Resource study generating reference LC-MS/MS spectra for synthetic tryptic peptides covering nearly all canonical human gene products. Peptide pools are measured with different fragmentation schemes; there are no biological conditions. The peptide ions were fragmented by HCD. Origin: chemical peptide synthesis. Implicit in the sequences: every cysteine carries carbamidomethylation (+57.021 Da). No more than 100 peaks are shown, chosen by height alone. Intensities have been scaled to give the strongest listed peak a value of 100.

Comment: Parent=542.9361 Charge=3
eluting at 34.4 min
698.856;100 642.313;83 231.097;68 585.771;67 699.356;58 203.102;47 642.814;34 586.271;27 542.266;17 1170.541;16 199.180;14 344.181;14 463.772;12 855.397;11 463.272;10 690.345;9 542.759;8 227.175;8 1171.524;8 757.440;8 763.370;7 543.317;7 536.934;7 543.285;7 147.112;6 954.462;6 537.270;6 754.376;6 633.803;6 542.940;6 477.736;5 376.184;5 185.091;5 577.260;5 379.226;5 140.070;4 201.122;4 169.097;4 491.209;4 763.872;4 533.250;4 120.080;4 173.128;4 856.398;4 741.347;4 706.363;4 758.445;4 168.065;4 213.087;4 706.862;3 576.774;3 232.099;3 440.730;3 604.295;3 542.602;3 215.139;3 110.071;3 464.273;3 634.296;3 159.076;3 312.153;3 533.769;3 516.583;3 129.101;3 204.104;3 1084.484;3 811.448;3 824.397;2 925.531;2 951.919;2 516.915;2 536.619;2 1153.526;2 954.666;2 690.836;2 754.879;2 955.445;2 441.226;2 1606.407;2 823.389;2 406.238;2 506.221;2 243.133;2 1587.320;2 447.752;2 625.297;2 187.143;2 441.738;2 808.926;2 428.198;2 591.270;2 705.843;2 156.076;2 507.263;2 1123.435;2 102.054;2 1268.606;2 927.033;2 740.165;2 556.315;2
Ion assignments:
y1 +K	147.112
y3 +ND	376.184
y4 +D	491.209
y5 +L	604.295
y6 +H	741.347
y7 +N	855.397
y7 2+	428.198
y8 +V	954.462
y8 2+	477.736
y10 +SE	1170.541
y10 2+	585.771
y11 2+ +I	642.313
y12 2+ +I	698.856
y13 2+ +E	763.370
b2 +TE	231.097
b3 +I	344.181
y1-H2O	129.101
y9-H2O 2+	533.250
y10-H2O 2+	576.774
y10-NH3 2+	577.260
y11-NH3 2+	633.803
y12-NH3 2+	690.345
y13-H2O 2+	754.376
b2-H2O	213.087
a2	203.102
p-H2O 3+	536.934
p 3+	542.940
internal IS-CO	173.128
internal II-CO	199.180
internal IS	201.122
internal EI-CO	215.139
internal II	227.175
internal EI	243.133
E immonium	102.054
H immonium	110.071
a2 isotope	204.104
b2 isotope	232.099
p-H2O 3+ isotope	537.270
y10 2+ isotope	586.271
y11 2+ isotope	642.814
y12 2+ isotope	699.356
y13-H2O 2+ isotope	754.879
y13 2+ isotope	763.872
y7 isotope	856.398
Putative peptide: TEIISEVNHLDNDK
How sure: 99%
Other candidates: none
Formula: C68H111N19O27
Neutral mass: 1625.786 Da